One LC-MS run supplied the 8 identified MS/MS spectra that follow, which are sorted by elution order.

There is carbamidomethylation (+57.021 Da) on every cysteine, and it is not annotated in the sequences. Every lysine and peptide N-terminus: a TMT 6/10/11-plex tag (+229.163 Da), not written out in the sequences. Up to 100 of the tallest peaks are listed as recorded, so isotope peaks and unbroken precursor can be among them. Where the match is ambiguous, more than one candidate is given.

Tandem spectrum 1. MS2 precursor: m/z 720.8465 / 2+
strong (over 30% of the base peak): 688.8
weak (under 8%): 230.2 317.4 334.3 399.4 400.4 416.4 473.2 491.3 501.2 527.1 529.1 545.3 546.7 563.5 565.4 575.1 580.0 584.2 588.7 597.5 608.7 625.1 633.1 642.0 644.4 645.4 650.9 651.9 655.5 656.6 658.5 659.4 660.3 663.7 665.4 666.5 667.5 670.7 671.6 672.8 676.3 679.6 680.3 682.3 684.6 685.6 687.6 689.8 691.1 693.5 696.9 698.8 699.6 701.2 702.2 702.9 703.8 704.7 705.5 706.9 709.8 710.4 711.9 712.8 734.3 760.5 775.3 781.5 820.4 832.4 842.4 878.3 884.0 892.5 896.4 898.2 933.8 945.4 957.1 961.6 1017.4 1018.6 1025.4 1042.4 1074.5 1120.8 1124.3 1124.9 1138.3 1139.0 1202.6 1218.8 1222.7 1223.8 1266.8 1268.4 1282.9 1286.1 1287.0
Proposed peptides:
#1 STM[Oxidation]TDDEIQR (90%)
Theoretical neutral mass: 1439.6765 Da
Cleavages seen: 3 of 9
From protein: Serine/threonine protein kinase (PAPYR_6468, A0ABQ8UIB9)
Position in protein: 206-215
Order taken from the database: S1-D5, I8-R10
Peak labels: 545.3 y4+ | 660.3 y5+ | 781.5 b5+ | 896.4 b6+ | 1025.4 b7+ | 711.9 parent-H2O++

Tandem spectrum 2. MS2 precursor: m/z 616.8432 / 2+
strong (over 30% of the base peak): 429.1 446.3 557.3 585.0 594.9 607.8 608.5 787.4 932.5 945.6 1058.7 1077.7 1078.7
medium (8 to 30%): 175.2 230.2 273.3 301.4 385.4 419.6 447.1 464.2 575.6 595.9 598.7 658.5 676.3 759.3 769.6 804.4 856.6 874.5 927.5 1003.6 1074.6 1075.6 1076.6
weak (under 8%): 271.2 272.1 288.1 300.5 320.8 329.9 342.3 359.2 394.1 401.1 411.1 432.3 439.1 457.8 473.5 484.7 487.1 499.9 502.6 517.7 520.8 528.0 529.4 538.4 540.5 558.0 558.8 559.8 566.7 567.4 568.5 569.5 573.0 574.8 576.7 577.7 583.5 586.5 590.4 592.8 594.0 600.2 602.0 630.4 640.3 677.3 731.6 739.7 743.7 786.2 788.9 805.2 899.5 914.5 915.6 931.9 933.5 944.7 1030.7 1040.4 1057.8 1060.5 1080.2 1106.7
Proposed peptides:
#1 AQQTESALR (99%)
Theoretical neutral mass: 1231.6724 Da
Cleavages seen: 8 of 8
From protein: ubiquitinyl hydrolase 1 (PAPYR_9203, A0ABQ8UD28)
Position in protein: 1163-1171
Order taken from the database: none
Peak labels: 175.2 y1+ | 359.2 y3+ | 446.3 y4+ | 575.6 y5+ | 676.3 y6+ | 804.4 y7+ | 932.5 y8+ | 301.4 b1+ | 429.1 b2+ | 557.3 b3+ | 658.5 b4+ | 787.4 b5+ | 874.5 b6+ | 945.6 b7+ | 1058.7 b8+ | 271.2 y2-NH3+ | 342.3 y3-NH3+ | 914.5 y8-H2O+ | 640.3 b4-H2O+ | 769.6 b5-H2O+ | 856.6 b6-H2O+ | 927.5 b7-H2O+ | 273.3 a1+ | 529.4 a3+ | 607.8 parent-H2O++ | 576.7 y5+ M+1 | 677.3 y6+ M+1 | 805.2 y7+ M+1 | 933.5 y8+ M+1

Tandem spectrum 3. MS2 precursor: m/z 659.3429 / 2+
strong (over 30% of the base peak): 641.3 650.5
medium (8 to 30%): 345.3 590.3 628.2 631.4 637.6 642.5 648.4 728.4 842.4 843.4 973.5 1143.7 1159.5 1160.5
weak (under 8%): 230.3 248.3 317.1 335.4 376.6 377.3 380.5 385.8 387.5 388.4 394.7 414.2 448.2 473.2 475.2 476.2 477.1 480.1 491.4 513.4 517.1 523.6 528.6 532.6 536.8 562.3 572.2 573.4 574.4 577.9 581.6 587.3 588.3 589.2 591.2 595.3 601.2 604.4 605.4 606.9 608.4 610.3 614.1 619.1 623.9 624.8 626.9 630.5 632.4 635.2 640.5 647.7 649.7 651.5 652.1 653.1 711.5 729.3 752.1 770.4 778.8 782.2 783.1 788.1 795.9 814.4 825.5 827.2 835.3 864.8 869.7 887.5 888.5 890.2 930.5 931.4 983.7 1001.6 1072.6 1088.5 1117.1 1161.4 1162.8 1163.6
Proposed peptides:
#1 DMNPTVNAAR (99%)
Theoretical neutral mass: 1316.6710 Da
Cleavages seen: 8 of 9
From protein: V-type proton ATPase subunit a (PAPYR_10425, A0ABQ8U8U1)
Position in protein: 47-56
Order taken from the database: T5-V6
Peak labels: 631.4 y6+ | 728.4 y7+ | 842.4 y8+ | 973.5 y9+ | 345.3 b1+ | 476.2 b2+ | 590.3 b3+ | 887.5 b6+ | 1001.6 b7+ | 1072.6 b8+ | 1143.7 b9+ | 711.5 y7-NH3+ | 572.2 b3-H2O+ | 770.4 b5-H2O+ | 448.2 a2+ | 562.3 a3+ | 650.5 parent-H2O++ | 477.1 b2+ M+1 | 591.2 b3+ M+1 | 632.4 y6+ M+1 | 729.3 y7+ M+1 | 888.5 b6+ M+1

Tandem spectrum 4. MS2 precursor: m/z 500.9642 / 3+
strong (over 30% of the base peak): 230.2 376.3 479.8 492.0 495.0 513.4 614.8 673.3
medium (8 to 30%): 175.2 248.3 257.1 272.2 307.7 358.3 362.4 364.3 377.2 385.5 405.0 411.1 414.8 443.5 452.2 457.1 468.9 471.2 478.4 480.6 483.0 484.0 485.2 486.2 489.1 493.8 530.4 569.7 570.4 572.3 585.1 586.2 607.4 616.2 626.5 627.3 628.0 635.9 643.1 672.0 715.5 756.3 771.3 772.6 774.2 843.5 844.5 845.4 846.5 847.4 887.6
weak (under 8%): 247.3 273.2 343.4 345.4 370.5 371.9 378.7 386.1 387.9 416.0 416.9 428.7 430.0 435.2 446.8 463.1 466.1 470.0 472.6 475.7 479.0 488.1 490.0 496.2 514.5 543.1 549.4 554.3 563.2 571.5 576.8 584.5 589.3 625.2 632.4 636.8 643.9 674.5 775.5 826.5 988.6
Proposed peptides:
#1 LNSETITHK (99%)
Theoretical neutral mass: 1499.8713 Da
Cleavages seen: 6 of 8
From protein: Acetyl-CoA synthetase (PAPYR_6378, A0ABQ8UIG0)
Position in protein: 537-545
Order taken from the database: L1-S3
Peak labels: 376.3 y1+ | 513.4 y2+ | 257.1 y2++ | 307.7 y3++ | 364.3 y4++ | 414.8 y5++ | 479.8 y6++ | 673.3 b4+ | 988.6 b7+ | 358.3 y1-H2O+ | 377.2 y1+ M+1 | 514.5 y2+ M+1 | 674.5 b4+ M+1

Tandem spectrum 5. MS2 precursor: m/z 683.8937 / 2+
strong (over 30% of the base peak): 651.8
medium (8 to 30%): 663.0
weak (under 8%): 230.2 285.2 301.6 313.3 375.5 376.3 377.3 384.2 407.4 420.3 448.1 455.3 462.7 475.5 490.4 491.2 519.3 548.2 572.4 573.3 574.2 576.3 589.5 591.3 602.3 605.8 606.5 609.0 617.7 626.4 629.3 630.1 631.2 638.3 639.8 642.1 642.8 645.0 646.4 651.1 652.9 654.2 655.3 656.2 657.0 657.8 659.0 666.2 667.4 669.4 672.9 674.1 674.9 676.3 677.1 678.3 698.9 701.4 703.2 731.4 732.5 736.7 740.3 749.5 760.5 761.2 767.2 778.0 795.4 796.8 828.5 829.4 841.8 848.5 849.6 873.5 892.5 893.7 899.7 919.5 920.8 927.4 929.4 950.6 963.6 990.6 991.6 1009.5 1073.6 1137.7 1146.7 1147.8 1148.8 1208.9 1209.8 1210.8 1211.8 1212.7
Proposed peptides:
#1 M[Oxidation]AAFEPVK (90%)
Theoretical neutral mass: 1365.7732 Da
Cleavages seen: 2 of 7
From protein: phosphoenolpyruvate carboxykinase (GTP) (PAPYR_1883, A0ABQ8UUK3)
Position in protein: 306-313
Order taken from the database: M1-E5, P6-V7
Peak labels: 376.3 y1+ | 572.4 y3+ | 795.4 b5+ | 573.3 y3+ M+1

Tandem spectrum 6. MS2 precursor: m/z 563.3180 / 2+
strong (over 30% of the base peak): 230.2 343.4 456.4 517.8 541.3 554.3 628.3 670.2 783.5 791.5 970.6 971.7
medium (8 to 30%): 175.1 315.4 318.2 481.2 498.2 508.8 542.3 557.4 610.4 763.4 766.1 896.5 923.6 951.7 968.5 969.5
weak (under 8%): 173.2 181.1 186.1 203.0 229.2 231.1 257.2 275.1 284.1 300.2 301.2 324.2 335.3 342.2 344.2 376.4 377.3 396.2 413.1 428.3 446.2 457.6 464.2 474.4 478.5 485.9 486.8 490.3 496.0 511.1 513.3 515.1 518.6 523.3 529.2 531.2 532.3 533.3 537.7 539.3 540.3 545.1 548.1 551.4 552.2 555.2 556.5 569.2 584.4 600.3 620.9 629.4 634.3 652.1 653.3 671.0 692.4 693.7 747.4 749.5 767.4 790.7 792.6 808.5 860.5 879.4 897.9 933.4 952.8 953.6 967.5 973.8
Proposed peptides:
#1 LLTAYCR (99%)
Theoretical neutral mass: 1124.6215 Da
Cleavages seen: 6 of 6
From protein: Beta-alanine synthase (PAPYR_7641, A0ABQ8UCJ0)
Position in protein: 371-377
Order taken from the database: none
Peak labels: 175.1 y1+ | 335.3 y2+ | 498.2 y3+ | 569.2 y4+ | 670.2 y5+ | 783.5 y6+ | 343.4 b1+ | 456.4 b2+ | 557.4 b3+ | 628.3 b4+ | 791.5 b5+ | 951.7 b6+ | 318.2 y2-NH3+ | 481.2 y3-NH3+ | 539.3 b3-H2O+ | 610.4 b4-H2O+ | 315.4 a1+ | 428.3 a2+ | 923.6 a6+ | 554.3 parent-H2O++ | 457.6 b2+ M+1 | 629.4 b4+ M+1 | 671.0 y5+ M+1 | 792.6 b5+ M+1 | 952.8 b6+ M+1

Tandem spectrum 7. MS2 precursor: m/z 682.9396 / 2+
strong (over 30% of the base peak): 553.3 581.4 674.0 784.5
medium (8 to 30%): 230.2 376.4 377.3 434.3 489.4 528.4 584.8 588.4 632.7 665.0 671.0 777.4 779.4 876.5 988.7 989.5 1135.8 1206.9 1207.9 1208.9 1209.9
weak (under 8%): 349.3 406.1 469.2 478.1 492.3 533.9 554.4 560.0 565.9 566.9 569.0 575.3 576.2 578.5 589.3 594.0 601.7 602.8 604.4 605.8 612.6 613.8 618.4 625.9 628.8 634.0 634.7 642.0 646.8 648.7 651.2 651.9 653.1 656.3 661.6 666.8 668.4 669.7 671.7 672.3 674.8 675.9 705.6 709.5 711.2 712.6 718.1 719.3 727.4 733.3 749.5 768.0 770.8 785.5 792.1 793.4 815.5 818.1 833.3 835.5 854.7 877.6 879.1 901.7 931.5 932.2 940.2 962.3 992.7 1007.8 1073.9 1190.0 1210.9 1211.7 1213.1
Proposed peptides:
#1 FGFPVVLK (99%)
Theoretical neutral mass: 1363.8633 Da
Cleavages seen: 6 of 7
From protein: Acetyl-CoA synthetase (PAPYR_1269, A0ABQ8UX06)
Position in protein: 661-668
Order taken from the database: P4-V5
Peak labels: 376.4 y1+ | 489.4 y2+ | 588.4 y3+ | 784.5 y5+ | 988.7 y7+ | 377.3 b1+ | 434.3 b2+ | 581.4 b3+ | 777.4 b5+ | 876.5 b6+ | 349.3 a1+ | 553.3 a3+ | 674.0 parent-H2O++ | 589.3 y3+ M+1 | 785.5 y5+ M+1 | 877.6 b6+ M+1

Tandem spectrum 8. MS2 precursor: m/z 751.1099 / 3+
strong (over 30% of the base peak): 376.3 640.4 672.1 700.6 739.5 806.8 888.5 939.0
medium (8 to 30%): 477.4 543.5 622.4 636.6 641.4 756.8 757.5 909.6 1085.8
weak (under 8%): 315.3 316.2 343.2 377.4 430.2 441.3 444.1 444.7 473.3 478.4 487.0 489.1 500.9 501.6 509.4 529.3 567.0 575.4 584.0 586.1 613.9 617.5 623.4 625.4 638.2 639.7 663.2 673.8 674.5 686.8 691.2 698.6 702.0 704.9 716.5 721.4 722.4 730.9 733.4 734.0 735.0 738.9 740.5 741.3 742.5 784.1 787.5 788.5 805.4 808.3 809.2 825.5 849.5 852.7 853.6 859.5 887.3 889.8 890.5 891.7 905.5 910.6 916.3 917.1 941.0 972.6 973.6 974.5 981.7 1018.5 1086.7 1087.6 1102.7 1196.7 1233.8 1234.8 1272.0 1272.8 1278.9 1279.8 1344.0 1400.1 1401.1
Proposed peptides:
#1 SVLTNDIIWAGIVYTK (99%)
Theoretical neutral mass: 2250.3030 Da
Cleavages seen: 11 of 15
From protein: ceramide glucosyltransferase (PAPYR_4873, A0ABQ8UJB9)
Position in protein: 326-341
Order taken from the database: S1-L3, T4-D6
Peak labels: 376.3 y1+ | 477.4 y2+ | 739.5 y4+ | 852.7 y5+ | 909.6 y6+ | 529.3 b3+ | 859.5 b6+ | 972.6 b7+ | 1085.8 b8+ | 543.5 b8++ | 636.6 b9++ | 672.1 b10++ | 700.6 b11++ | 756.8 b12++ | 806.8 b13++ | 888.5 b14++ | 939.0 b15++ | 622.4 y3-H2O+ | 716.5 a5+ | 640.4 y3+ or y9++ | 377.4 y1+ M+1 | 478.4 y2+ M+1 | 623.4 y3-H2O+ M+1 | 740.5 y4+ M+1 | 910.6 y6+ M+1 | 1086.7 b8+ M+1

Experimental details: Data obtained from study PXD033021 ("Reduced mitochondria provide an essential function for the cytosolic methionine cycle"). Species: Paratrimastix pyriformis. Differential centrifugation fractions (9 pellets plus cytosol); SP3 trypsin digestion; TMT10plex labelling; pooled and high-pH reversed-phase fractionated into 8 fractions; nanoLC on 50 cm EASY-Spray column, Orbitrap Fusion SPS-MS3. Sample conditions: material: cells; tmt channels: differential centrifugation subcellular fractions (LOPIT). Digest: trypsin. Recorded with CID fragmentation (instrument: Orbitrap Fusion). The fragment scans are low resolution (about ±0.5 m/z).